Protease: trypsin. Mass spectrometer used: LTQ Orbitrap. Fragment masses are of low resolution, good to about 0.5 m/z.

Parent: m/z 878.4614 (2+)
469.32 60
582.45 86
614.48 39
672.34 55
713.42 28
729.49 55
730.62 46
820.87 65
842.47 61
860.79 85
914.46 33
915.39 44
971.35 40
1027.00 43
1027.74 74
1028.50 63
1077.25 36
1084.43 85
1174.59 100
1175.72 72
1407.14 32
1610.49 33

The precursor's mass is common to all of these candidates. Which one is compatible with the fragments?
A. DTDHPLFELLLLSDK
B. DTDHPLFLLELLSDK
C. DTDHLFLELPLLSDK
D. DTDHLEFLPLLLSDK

C = DTDHLFLELPLLSDK. Matched b and y ions stand at 3 for A, 3 for B, 11 for C and 5 for D.

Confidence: firm
Fragment assignments: y6 at 672.34 | y8 at 914.46 | y9 at 1027.74 | y10 at 1174.59 | y14 2+ at 820.87 | b4 at 469.32 | b5 at 582.45 | b6 at 729.49 | b7 at 842.47 | b8 at 971.35 | b9 at 1084.43 | y10 isotope at 1175.72